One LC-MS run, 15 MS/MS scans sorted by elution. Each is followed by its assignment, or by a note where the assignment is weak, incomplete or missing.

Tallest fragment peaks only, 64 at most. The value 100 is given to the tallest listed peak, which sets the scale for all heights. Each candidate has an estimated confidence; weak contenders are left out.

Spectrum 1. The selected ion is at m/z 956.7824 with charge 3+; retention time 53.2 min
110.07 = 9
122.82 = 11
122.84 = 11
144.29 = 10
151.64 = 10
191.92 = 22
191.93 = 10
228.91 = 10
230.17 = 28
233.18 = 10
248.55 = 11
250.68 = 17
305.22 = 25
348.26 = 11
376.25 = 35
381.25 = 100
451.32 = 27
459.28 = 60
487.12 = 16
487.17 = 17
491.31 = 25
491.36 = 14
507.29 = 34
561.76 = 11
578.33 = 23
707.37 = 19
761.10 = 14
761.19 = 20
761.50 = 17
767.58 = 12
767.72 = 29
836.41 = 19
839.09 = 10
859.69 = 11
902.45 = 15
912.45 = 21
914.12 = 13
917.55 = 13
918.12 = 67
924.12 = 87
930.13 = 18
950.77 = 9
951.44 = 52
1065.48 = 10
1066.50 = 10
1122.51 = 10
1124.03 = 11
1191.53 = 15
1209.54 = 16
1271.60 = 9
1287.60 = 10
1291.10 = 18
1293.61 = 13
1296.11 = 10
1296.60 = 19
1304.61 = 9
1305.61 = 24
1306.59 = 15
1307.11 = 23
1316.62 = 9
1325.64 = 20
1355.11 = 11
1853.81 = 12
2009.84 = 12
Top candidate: [TMTpro]-AMAEEDNGSIGEETDSS[Phospho]PGRK[TMTpro]
Conf.: probable
Other contenders: [TMTpro]-AMAEEDNGSIGEETDS[Phospho]SPGRK[TMTpro] - outside chance
Protein's organism: Mus musculus
Labelled peaks for the first candidate:
451.32  y1+
761.50  y4+
381.25  y4++
376.25  b1+
507.29  b2+
578.33  b3+
707.37  b4+
836.41  b5+
951.44  b6+
1065.48  b7+
1122.51  b8+
1209.54  b9+
1853.81  b15+
917.55  y6-H3PO4+
459.28  y6-H3PO4++
1191.53  b9-H2O+
1304.61  b10-H2O+
2009.84  b17-H3PO4+
348.26  a1+
924.12  precursor-H3PO4+++
950.77  precursor-H2O+++
305.22  intact tag

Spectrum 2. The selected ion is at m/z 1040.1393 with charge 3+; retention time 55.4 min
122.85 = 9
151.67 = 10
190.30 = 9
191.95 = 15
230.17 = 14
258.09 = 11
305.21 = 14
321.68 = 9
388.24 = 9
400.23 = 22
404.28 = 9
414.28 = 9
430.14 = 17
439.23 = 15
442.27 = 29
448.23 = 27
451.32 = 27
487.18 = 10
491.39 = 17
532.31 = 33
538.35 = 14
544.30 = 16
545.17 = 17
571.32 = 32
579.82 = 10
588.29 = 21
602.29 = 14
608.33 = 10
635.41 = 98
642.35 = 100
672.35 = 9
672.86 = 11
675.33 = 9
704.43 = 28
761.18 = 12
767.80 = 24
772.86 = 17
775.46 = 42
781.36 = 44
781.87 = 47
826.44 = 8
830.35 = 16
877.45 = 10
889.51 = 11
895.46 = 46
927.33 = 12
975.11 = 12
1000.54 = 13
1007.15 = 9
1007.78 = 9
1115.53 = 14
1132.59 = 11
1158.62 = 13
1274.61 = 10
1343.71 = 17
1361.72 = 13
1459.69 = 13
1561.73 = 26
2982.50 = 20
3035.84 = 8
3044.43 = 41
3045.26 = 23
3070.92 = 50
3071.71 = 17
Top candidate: [TMTpro]-HEAPSS[Phospho]PLAGQPC[Carbamidomethyl]GDDQNAS[Phospho]PSK[TMTpro]
Conf.: secure
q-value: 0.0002 | Protein's organism: Mus musculus
Labelled peaks:
451.32  y1+
538.35  y2+
635.41  y3+
830.35  y12++
442.27  b1+
571.32  b2+
642.35  b3+
321.68  b3++
826.44  b5+
602.29  b8++
1274.61  b9+
1459.69  b11+
704.43  y4-H3PO4+
775.46  y5-H3PO4+
388.24  y5-H3PO4++
889.51  y6-H3PO4+
1132.59  y8-H3PO4+
1561.73  y12-H3PO4+
781.36  y12-H3PO4++
895.46  b6-H3PO4+
448.23  b6-H3PO4++
1361.72  b11-H3PO4+
414.28  a1+
258.09  internal-PC[Carbamidomethyl]
430.14  internal-PC[Carbamidomethyl]GD
545.17  internal-PC[Carbamidomethyl]GDD
305.21  intact tag
781.87  y12-H3PO4++ 13C

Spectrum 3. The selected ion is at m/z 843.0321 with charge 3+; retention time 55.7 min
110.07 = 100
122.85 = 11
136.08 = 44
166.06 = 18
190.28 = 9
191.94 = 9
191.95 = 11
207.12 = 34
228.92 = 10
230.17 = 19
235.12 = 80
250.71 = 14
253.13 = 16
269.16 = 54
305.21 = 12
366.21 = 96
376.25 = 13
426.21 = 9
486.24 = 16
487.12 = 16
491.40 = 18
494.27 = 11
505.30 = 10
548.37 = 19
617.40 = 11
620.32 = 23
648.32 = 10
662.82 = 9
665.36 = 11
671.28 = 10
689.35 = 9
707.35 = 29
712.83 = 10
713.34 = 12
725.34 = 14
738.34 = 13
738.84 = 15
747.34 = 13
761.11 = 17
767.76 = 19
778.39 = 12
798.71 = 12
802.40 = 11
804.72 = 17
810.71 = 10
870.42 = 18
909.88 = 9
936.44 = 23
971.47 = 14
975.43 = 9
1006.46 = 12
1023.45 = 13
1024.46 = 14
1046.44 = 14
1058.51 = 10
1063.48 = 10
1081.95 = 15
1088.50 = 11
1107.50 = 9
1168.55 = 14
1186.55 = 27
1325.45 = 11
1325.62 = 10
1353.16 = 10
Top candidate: [TMTpro]-AEDSYTSQHTS[Phospho]PESEGAPHL
Conf.: probable
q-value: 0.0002 | Protein's organism: Mus musculus
Labelled peaks:
269.16  y2+
366.21  y3+
494.27  y5+
936.44  y9+
671.28  y12++
376.25  b1+
505.30  b2+
620.32  b3+
707.35  b4+
870.42  b5+
971.47  b6+
1058.51  b7+
1186.55  b8+
712.83  b10++
689.35  b4-H2O+
1168.55  b8-H2O+
747.34  b11-H3PO4++
207.12  internal-PH-CO
235.12  internal-PH
110.07  imm H
136.08  imm Y
305.21  intact tag
713.34  b10++ 13C

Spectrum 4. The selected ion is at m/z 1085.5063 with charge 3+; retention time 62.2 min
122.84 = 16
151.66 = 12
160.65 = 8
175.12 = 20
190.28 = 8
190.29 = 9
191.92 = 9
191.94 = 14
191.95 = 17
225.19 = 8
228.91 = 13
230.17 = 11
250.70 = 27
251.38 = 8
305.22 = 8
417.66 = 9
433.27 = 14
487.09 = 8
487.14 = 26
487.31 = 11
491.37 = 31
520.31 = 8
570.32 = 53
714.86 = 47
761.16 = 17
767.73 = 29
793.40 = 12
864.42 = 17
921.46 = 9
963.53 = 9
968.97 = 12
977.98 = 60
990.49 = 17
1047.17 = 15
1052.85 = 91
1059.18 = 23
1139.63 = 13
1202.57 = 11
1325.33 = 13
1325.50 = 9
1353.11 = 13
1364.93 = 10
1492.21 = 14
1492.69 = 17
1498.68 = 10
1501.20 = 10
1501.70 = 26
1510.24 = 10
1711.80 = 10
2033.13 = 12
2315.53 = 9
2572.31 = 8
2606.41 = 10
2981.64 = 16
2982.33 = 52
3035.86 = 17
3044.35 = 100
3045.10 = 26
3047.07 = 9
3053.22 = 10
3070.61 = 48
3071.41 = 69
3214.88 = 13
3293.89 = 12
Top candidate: [TMTpro]-QSSGEQS[Phospho]PDGGLPSDSSDGQGERPLNLR
Conf.: probable
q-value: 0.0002 | Protein's organism: Mus musculus
Labelled peaks:
175.12  y1+
1139.63  y10+
570.32  y10++
714.86  y13++
864.42  y16++
977.98  y19++
433.27  b1+
520.31  b2+
793.40  b5+
921.46  b6+
968.97  y19-H2O++
990.49  b7-H3PO4+
1202.57  b9-H3PO4+
1052.85  precursor-H3PO4+++
305.22  intact tag

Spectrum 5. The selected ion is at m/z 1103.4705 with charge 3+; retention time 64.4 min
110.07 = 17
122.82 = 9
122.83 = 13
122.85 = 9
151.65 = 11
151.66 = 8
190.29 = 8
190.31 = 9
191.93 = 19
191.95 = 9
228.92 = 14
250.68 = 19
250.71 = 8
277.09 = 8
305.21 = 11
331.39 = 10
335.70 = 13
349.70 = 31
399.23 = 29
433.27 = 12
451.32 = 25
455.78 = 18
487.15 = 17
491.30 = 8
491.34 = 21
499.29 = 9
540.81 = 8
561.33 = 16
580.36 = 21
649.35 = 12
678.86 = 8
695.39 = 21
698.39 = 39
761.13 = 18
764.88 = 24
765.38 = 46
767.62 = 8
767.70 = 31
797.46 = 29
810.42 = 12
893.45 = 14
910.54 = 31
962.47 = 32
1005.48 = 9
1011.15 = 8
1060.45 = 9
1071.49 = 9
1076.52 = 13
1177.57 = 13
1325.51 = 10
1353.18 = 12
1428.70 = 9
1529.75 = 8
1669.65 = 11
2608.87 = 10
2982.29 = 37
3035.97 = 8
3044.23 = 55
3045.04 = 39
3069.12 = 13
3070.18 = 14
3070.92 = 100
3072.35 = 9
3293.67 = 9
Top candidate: [TMTpro]-QQHVISTEEGDM[Oxidation]METNS[Phospho]T[Phospho]DDEK[TMTpro]
Conf.: probable
Other contenders: [TMTpro]-QQHVISTEEGDM[Oxidation]MET[Phospho]NST[Phospho]DDEK[TMTpro] - outside chance
Protein's organism: Mus musculus
Labelled peaks for the first candidate:
451.32  y1+
580.36  y2+
695.39  y3+
810.42  y4+
433.27  b1+
561.33  b2+
698.39  b3+
349.70  b3++
797.46  b4+
399.23  b4++
910.54  b5+
455.78  b5++
499.29  b6++
678.86  b9++
764.88  b11++
893.45  y5-H3PO4+
1060.45  y6-H3PO4+
540.81  b7-H2O++
110.07  imm H
305.21  intact tag

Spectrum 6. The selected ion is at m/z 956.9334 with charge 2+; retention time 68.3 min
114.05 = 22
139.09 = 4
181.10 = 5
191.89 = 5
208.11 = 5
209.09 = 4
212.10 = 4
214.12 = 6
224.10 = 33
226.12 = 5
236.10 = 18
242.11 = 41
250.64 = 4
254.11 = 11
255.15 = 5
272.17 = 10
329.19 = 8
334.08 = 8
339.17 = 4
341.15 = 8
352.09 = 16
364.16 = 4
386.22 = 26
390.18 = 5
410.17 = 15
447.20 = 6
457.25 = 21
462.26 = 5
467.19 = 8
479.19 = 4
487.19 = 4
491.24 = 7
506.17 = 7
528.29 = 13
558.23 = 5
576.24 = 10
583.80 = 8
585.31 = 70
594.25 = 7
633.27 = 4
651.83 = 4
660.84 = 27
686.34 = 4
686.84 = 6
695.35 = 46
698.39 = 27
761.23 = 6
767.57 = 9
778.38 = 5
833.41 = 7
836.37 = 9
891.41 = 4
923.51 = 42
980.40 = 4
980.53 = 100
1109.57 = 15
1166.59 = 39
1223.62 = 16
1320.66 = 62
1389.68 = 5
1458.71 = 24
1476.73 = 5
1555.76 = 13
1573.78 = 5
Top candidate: [Acetyl]-AQPSS[Phospho]PGGEGPQLGAAGGPR
Conf.: probable
Other contenders: [Acetyl]-AQPS[Phospho]SPGGEGPQLGAAGGPR - outside chance
Protein's organism: Mus musculus
Labelled peaks for the first candidate:
272.17  y2+
329.19  y3+
386.22  y4+
457.25  y5+
528.29  y6+
585.31  y7+
698.39  y8+
923.51  y10+
462.26  y10++
980.53  y11+
1109.57  y12+
1166.59  y13+
583.80  y13++
1223.62  y14+
1320.66  y15+
660.84  y15++
836.37  y18++
114.05  b1+
242.11  b2+
339.17  b3+
255.15  y2-NH3+
651.83  y15-H2O++
1389.68  y16-H3PO4+
695.35  y16-H3PO4++
1476.73  y17-H3PO4+
1573.78  y18-H3PO4+
891.41  y19-H2O++
224.10  b2-H2O+
214.12  a2+
212.10  internal-PGG
226.12  internal-QP
334.08  internal-PSS[Phospho]-H2O
341.15  internal-PGGE
352.09  internal-PSS[Phospho]
506.17  internal-PSS[Phospho]PG

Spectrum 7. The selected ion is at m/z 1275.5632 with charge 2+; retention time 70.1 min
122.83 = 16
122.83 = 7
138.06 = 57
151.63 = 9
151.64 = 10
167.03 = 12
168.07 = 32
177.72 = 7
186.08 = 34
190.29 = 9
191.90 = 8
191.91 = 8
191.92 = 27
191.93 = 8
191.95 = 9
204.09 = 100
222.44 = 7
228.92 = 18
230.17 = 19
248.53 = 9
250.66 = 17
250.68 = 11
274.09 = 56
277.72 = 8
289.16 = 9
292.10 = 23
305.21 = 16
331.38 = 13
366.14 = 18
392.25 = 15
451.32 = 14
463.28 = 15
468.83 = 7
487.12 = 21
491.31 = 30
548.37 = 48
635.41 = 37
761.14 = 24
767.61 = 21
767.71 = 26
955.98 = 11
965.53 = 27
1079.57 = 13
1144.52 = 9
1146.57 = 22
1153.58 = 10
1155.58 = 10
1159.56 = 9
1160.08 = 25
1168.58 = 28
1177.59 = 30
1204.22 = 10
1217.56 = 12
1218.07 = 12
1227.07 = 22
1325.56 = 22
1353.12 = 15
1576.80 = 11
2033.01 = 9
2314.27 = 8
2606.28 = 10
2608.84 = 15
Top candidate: [TMTpro]-SAS[Phospho]S[Phospho]DTSEELNSQDSPK[TMTpro]
Conf.: outside chance
Other contenders: [TMTpro]-SASS[Phospho]DTS[Phospho]EELNSQDSPK[TMTpro] - outside chance; [TMTpro]-SASS[Phospho]DT[Phospho]SEELNSQDSPK[TMTpro] - outside chance; [TMTpro]-SAS[Phospho]SDT[Phospho]SEELNSQDSPK[TMTpro] - outside chance
Labelled peaks for the first candidate:
451.32  y1+
548.37  y2+
635.41  y3+
965.53  y6+
1079.57  y7+
392.25  b1+
463.28  b2+
305.21  intact tag

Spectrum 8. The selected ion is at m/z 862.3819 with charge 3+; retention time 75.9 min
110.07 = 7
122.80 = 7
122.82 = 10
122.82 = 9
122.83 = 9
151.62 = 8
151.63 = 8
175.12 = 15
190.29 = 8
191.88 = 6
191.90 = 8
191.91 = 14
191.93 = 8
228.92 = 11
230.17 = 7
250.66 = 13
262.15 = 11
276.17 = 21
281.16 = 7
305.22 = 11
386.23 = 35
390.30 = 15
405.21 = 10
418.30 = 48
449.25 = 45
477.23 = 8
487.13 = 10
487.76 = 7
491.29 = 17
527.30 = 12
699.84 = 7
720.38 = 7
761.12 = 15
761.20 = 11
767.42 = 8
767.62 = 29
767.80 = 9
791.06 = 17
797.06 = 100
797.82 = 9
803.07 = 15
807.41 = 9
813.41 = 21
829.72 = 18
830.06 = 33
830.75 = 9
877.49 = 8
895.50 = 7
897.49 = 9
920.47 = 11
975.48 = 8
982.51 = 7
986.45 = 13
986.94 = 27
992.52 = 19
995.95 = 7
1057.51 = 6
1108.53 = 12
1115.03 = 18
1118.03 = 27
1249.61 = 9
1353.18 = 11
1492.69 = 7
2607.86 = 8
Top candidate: [TMTpro]-LPSSSSEMGS[Phospho]QDGS[Phospho]PLRETR
Conf.: uncertain
Other contenders: [TMTpro]-LPS[Phospho]SSSEMGSQDGS[Phospho]PLRETR - outside chance; [TMTpro]-LPSS[Phospho]SSEMGSQDGS[Phospho]PLRETR - outside chance; [TMTpro]-LPSSS[Phospho]SEMGSQDGS[Phospho]PLRETR - outside chance
Labelled peaks for the first candidate:
175.12  y1+
276.17  y2+
405.21  y3+
281.16  y4++
386.23  y6++
418.30  b1+
992.52  b7+
897.49  y8-H3PO4+
449.25  y8-H3PO4++
1249.61  b10-H3PO4+
1492.69  b12-H3PO4+
390.30  a1+
829.72  precursor-H3PO4+++
305.22  intact tag
830.06  precursor-H3PO4+++ 13C

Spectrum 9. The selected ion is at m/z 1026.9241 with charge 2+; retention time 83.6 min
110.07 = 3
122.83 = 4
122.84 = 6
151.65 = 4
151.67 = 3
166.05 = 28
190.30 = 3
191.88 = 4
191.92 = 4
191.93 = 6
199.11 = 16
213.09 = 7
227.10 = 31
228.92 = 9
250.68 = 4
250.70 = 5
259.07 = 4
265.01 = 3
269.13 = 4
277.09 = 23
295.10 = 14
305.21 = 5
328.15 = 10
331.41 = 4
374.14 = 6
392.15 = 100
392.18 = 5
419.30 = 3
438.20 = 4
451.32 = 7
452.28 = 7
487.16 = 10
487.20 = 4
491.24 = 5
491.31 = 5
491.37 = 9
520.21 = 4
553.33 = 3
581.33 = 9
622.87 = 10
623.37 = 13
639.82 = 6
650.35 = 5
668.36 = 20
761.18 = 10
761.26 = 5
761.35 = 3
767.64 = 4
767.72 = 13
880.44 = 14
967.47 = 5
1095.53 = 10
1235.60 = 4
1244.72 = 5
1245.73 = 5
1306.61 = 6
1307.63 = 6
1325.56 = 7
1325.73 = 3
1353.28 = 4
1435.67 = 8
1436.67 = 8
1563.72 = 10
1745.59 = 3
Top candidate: [TMTpro]-FESPDSQAS[Phospho]AEQPEM[Oxidation]
Conf.: secure
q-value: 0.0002 | Protein's organism: Mus musculus
Labelled peaks:
166.05  y1+
295.10  y2+
392.15  y3+
520.21  y4+
452.28  b1+
581.33  b2+
668.36  b3+
880.44  b5+
967.47  b6+
1095.53  b7+
277.09  y2-H2O+
328.15  y3-CH4SO+
374.14  y3-H2O+
650.35  b3-H2O+
1235.60  b9-H3PO4+
1306.61  b10-H3PO4+
1435.67  b11-H3PO4+
1563.72  b12-H3PO4+
553.33  a2+
199.11  internal-PE-CO
213.09  internal-PD
227.10  internal-PE
305.21  intact tag
1307.63  b10-H3PO4+ 13C
1436.67  b11-H3PO4+ 13C

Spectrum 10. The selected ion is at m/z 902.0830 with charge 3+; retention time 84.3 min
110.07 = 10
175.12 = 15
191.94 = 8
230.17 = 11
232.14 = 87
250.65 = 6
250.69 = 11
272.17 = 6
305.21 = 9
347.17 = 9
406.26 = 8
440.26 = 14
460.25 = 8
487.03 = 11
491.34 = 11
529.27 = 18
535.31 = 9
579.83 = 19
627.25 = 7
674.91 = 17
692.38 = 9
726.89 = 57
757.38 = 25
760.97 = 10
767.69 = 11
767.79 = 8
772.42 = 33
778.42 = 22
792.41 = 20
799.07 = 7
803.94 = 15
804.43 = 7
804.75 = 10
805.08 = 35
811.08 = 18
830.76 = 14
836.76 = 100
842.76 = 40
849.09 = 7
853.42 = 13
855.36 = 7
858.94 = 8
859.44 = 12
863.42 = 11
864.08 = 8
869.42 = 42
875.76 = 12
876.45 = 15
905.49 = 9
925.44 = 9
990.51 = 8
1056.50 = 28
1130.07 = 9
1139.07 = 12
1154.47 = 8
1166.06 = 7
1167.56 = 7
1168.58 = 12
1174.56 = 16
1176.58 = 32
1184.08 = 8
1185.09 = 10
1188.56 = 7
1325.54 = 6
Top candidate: [TMTpro]-TEQELPRPQS[Phospho]PSDLDS[Phospho]LDGR
Conf.: secure
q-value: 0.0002 | Protein's organism: Mus musculus
Labelled peaks:
175.12  y1+
232.14  y2+
347.17  y3+
460.25  y4+
627.25  y5+
855.36  y7+
1154.47  y10+
406.26  b1+
535.31  b2+
792.41  b4+
905.49  b5+
579.83  b7++
692.38  b9++
925.44  b13++
529.27  y5-H3PO4+
757.38  y7-H3PO4+
1056.50  y10-H3PO4+
726.89  b10-H3PO4++
876.45  b13-H3PO4++
990.51  b15-H3PO4++
869.42  precursor-H3PO4+++
305.21  intact tag

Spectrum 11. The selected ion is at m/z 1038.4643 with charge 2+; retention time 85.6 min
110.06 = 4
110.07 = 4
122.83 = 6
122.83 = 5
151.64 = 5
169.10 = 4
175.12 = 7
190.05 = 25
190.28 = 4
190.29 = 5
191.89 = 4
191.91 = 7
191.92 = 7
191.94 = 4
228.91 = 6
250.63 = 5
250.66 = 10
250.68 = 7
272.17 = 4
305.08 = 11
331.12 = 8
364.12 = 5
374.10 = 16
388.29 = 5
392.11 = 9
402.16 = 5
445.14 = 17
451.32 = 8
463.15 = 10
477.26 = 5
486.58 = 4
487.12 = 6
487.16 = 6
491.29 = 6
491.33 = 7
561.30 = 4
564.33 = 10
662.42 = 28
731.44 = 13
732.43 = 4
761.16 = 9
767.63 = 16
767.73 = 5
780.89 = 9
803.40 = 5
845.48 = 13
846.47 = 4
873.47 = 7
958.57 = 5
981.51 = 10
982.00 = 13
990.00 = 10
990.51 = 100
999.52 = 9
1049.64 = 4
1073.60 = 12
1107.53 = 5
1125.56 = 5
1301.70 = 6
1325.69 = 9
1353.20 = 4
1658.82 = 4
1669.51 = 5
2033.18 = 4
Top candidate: [Acetyl]-M[Oxidation]DSASQDINLNS[Phospho]PNK[TMTpro]
Conf.: secure
Protein's organism: Mus musculus
Labelled peaks:
451.32  y1+
662.42  y3+
190.05  b1+
305.08  b2+
392.11  b3+
463.15  b4+
731.44  y4-H3PO4+
845.48  y5-H3PO4+
958.57  y6-H3PO4+
374.10  b3-H2O+
445.14  b4-H2O+
364.12  a3+
331.12  internal-SQD
402.16  internal-ASQD

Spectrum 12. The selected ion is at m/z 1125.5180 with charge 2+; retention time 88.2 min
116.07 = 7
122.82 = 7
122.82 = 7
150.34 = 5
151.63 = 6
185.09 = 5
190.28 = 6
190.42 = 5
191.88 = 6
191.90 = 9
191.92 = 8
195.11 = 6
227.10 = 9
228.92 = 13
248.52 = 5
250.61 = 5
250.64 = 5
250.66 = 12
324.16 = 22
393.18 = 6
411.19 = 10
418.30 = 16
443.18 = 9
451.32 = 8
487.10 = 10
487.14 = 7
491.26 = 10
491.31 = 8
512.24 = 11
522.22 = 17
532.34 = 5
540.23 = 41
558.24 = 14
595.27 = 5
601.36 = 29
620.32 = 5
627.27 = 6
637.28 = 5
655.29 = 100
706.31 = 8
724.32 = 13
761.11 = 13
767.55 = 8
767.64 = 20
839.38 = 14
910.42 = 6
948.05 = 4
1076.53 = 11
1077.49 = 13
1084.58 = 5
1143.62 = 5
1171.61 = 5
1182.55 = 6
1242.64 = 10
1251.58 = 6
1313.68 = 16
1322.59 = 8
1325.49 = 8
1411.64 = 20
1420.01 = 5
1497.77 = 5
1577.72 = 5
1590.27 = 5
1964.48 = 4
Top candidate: [TMTpro]-LGGS[Phospho]PTNGNSAAPSPPESEP
Conf.: favoured
Other contenders: [TMTpro]-LGGSPT[Phospho]NGNSAAPSPPESEP - outside chance
Protein's organism: Mus musculus
Labelled peaks for the first candidate:
116.07  y1+
558.24  y5+
655.29  y6+
839.38  y8+
910.42  y9+
418.30  b1+
532.34  b3+
1182.55  b9+
1411.64  b12+
227.10  y2-H2O+
443.18  y4-H2O+
540.23  y5-H2O+
637.28  y6-H2O+
724.32  y7-H2O+
601.36  b4-H3PO4+
1084.58  b9-H3PO4+
1171.61  b10-H3PO4+
1251.58  b10-H2O+
1242.64  b11-H3PO4+
1313.68  b12-H3PO4+
1497.77  b14-H3PO4+
1577.72  b14-H2O+
1076.53  precursor-H3PO4++
185.09  internal-PS
195.11  internal-PP
324.16  internal-PPE
411.19  internal-SPPE
595.27  internal-PSPPES

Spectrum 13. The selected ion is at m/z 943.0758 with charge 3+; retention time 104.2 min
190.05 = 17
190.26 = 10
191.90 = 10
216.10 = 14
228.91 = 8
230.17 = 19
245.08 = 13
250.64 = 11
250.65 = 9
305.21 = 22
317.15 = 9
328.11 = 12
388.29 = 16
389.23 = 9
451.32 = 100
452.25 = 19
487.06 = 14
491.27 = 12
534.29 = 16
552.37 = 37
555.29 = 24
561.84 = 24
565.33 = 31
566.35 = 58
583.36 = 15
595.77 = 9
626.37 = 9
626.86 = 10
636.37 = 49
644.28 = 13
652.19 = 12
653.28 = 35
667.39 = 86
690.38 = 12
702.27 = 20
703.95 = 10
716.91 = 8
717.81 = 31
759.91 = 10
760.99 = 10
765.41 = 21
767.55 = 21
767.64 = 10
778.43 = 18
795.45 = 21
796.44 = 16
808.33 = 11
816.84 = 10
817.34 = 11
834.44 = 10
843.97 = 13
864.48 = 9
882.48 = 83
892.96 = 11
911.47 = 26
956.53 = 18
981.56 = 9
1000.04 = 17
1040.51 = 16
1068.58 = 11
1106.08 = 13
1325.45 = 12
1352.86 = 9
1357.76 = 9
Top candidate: [TMTpro]-M[Oxidation]LAES[Phospho]DDS[Phospho]GDEESVSQTDK[TMTpro]
Conf.: probable
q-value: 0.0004 | Protein's organism: Mus musculus
Labelled peaks:
451.32  y1+
566.35  y2+
667.39  y3+
795.45  y4+
882.48  y5+
981.56  y6+
1068.58  y7+
452.25  b1+
565.33  b2+
636.37  b3+
765.41  b4+
778.43  y4-NH3+
389.23  y4-H2O++
864.48  y5-H2O+
834.44  b5-H3PO4+
216.10  internal-SQ
245.08  internal-DE
317.15  internal-SQT
305.21  intact tag

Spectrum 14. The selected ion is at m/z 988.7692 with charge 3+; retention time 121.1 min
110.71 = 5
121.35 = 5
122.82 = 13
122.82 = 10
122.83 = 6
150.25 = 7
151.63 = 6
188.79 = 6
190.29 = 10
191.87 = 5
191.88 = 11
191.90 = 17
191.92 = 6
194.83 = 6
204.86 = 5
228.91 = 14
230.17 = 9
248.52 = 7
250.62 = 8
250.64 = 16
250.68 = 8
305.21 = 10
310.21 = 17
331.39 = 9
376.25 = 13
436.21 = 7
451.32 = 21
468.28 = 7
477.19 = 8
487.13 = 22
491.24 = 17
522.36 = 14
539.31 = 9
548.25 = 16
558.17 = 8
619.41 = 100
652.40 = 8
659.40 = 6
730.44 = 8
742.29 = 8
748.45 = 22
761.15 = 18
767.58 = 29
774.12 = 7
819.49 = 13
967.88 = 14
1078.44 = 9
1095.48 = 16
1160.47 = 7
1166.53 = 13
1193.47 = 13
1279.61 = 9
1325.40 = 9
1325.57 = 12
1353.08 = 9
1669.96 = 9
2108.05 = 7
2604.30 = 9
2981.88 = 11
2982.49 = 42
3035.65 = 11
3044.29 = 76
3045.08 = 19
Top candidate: [TMTpro]-YAGS[Phospho]GEEDALS[Phospho]EEDDLAEPAK[TMTpro]
Conf.: secure
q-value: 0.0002 | Protein's organism: Mus musculus
Labelled peaks:
451.32  y1+
522.36  y2+
619.41  y3+
310.21  y3++
748.45  y4+
819.49  y5+
468.28  b1+
539.31  b2+
1078.44  b7+
1193.47  b8+
730.44  y4-H2O+
1095.48  b8-H3PO4+
1166.53  b9-H3PO4+
1279.61  b10-H3PO4+
305.21  intact tag

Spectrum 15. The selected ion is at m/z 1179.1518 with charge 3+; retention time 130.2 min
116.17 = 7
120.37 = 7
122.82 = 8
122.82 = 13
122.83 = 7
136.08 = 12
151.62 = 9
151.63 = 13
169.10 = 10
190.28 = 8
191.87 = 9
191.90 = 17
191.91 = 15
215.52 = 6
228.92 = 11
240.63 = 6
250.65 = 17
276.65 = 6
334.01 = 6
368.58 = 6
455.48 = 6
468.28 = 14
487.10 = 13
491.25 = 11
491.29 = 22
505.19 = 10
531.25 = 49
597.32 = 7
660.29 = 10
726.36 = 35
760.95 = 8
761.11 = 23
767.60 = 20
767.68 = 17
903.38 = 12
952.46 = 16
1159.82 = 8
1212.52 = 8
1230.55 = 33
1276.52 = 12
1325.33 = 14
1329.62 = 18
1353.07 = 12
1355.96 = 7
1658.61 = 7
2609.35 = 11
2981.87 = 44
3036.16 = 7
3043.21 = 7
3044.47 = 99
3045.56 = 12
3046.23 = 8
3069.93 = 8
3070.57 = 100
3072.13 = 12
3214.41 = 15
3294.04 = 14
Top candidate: [TMTpro]-YEEPEYDVPAFGFDS[Phospho]EPEM[Oxidation]NEEPSGDR
Conf.: probable
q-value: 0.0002 | Protein's organism: Mus musculus
Labelled peaks:
531.25  y5+
660.29  y6+
903.38  y8+
1276.52  y11+
468.28  b1+
597.32  b2+
726.36  b3+
952.46  b5+
1230.55  b7+
1329.62  b8+
1212.52  y11-CH4SO+
505.19  internal-PEYD
136.08  imm Y

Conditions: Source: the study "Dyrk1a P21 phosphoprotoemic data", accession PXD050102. The sample derives from Mus musculus. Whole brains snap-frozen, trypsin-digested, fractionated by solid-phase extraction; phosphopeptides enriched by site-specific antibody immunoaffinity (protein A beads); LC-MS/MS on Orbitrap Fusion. Conditions of this sample: material: whole brain; time: postnatal day 21; extract: phosphopeptide immunoaffinity enrichment. Digestion of the proteins employed trypsin. Fragment spectra were generated by HCD and measured on Orbitrap Fusion.